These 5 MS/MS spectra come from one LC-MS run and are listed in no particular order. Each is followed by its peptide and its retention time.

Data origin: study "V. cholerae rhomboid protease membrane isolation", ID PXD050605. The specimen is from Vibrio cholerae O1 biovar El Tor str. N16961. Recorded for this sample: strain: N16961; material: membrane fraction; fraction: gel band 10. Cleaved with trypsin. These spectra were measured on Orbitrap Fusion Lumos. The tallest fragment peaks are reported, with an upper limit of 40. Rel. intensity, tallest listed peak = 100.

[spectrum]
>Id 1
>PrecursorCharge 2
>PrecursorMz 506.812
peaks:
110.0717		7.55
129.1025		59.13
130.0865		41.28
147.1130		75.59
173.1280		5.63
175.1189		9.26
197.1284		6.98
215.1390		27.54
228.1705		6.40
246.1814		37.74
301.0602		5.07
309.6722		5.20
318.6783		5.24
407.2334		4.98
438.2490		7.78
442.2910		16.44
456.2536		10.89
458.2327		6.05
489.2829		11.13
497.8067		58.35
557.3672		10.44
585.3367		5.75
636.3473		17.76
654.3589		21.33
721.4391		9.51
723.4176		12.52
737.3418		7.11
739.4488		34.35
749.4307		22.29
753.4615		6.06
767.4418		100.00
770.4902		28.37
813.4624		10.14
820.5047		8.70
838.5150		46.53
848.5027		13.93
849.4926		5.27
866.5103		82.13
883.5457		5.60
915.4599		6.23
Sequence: ELGRPTIVK [99%]
Fragment matches:
* 129.1025 = y1-H2O+
* 130.0865 = y1-NH3+
* 147.1130 = y1+
* 215.1390 = a2+
* 228.1705 = y2-H2O+
* 246.1814 = y2+
* 318.6783 = b6-H2O++
* 438.2490 = b4-H2O+
* 442.2910 = y8++
* 456.2536 = b4+
* 497.8067 = precursor-H2O++
* 557.3672 = y5+
* 636.3473 = b6-H2O+
* 654.3589 = b6+
* 739.4488 = a7+
* 749.4307 = b7-H2O+
* 753.4615 = y7-NH3+
* 767.4418 = b7+
* 770.4902 = y7+
* 838.5150 = a8+
* 848.5027 = b8-H2O+
* 866.5103 = b8+
Retention time: 14.1 min

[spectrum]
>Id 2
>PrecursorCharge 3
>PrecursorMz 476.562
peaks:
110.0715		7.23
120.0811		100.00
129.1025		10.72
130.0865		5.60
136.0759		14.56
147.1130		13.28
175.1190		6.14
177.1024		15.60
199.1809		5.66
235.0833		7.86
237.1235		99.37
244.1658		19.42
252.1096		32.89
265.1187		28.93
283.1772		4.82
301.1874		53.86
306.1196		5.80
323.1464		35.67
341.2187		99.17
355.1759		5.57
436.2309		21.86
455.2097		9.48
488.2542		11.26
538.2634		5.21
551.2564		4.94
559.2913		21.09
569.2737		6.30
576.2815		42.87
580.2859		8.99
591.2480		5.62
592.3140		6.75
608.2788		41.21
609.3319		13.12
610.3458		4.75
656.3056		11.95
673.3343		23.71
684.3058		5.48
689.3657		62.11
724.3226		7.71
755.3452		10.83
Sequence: NHALN[Deamidated]GFNAM[Oxidation]PPK [98%]
Fragment matches:
* 110.0715 = imm(H)
* 120.0811 = imm(F)
* 129.1025 = y1-H2O+
* 130.0865 = y1-NH3+
* 147.1130 = y1+
* 235.0833 = b2-NH3+
* 244.1658 = y2+
* 252.1096 = b2+
* 306.1196 = b3-NH3+
* 323.1464 = b3+
* 341.2187 = y3+
* 436.2309 = b4+
* 488.2542 = y4+
* 551.2564 = b5+
* 559.2913 = y5+
* 580.2859 = a6+
* 591.2480 = b6-NH3+
* 608.2788 = b6+
* 609.3319 = y6-CH4SO+
* 656.3056 = y6-NH3+
* 673.3343 = y6+
* 755.3452 = b7+
Retention time: 15.3 min

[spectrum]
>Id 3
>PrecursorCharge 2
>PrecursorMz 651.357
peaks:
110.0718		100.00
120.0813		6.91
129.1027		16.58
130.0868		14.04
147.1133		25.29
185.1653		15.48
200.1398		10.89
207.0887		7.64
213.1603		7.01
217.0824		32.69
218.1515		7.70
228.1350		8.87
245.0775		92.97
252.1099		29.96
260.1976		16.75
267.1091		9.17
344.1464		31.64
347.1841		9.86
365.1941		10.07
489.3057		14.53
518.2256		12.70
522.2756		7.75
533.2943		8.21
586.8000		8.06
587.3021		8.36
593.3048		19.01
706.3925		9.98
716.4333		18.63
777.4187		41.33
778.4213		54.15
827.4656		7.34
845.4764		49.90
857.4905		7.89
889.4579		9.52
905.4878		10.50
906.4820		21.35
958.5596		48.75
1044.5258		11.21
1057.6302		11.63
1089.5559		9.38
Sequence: DEVIENLGTIAK [90%]
Fragment matches:
* 129.1027 = y1-H2O+
* 130.0868 = y1-NH3+
* 147.1133 = y1+
* 185.1653 = internal VI-CO
* 200.1398 = y2-H2O+
* 213.1603 = internal VI
* 217.0824 = a2+
* 218.1515 = y2+
* 228.1350 = internal NL
* 245.0775 = b2+
* 344.1464 = b3+
* 489.3057 = y5+
* 716.4333 = y7+
* 827.4656 = y8-H2O+
* 845.4764 = y8+
* 958.5596 = y9+
* 1057.6302 = y10+
Retention time: 21.2 min

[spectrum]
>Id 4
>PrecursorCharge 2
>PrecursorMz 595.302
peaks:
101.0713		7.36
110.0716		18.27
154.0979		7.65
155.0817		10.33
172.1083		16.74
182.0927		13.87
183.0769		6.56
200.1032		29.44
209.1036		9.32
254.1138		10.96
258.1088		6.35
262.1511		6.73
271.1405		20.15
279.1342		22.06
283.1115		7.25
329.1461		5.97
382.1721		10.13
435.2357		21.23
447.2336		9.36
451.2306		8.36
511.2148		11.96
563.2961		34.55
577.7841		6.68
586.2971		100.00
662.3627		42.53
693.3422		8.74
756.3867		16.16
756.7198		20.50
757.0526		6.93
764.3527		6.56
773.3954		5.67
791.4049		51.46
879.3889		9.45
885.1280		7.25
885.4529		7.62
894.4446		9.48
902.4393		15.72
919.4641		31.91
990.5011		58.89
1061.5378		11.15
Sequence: QAAQEVQRPY [99%]
Fragment matches:
* 101.0713 = a1+
* 172.1083 = a2+
* 182.0927 = b2-H2O+
* 183.0769 = b2-NH3+
* 200.1032 = b2+
* 254.1138 = b3-NH3+
* 258.1088 = internal QE
* 271.1405 = b3+
* 279.1342 = y2+
* 329.1461 = internal AQE
* 382.1721 = b4-NH3+
* 435.2357 = y3+
* 447.2336 = b8-H2O++
* 451.2306 = y7-H2O++
* 511.2148 = b5-NH3+
* 563.2961 = y4+
* 586.2971 = precursor-H2O++
* 662.3627 = y5+
* 773.3954 = y6-H2O+
* 791.4049 = y6+
* 894.4446 = b8-NH3+
* 902.4393 = y7-NH3+
* 919.4641 = y7+
* 990.5011 = y8+
* 1061.5378 = y9+
Retention time: 13.7 min

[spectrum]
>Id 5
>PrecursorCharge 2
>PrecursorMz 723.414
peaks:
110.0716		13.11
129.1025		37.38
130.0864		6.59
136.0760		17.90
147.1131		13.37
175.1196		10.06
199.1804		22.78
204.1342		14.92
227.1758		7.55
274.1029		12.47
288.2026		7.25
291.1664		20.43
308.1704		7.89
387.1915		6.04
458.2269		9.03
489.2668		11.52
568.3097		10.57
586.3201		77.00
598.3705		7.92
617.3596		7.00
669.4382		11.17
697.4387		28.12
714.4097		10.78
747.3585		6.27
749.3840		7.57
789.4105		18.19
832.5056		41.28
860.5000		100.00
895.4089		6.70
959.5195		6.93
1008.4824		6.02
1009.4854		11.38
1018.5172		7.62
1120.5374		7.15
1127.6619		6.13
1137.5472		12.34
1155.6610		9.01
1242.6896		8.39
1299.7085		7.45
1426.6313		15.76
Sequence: RLLSQVYPPTSGK [90%]
Fragment matches:
* 129.1025 = y1-H2O+
* 130.0864 = y1-NH3+
* 136.0760 = imm(Y)
* 147.1131 = y1+
* 199.1804 = internal LL-CO
* 204.1342 = y2+
* 227.1758 = internal LL
* 291.1664 = y3+
* 489.2668 = y5+
* 568.3097 = y6-H2O+
* 586.3201 = y6+
* 598.3705 = b5+
* 669.4382 = a6+
* 697.4387 = b6+
* 714.4097 = precursor-H2O++
* 749.3840 = y7+
* 832.5056 = a7+
* 860.5000 = b7+
* 1127.6619 = a10+
* 1155.6610 = b10+
* 1242.6896 = b11+
* 1299.7085 = b12+
Retention time: 17.4 min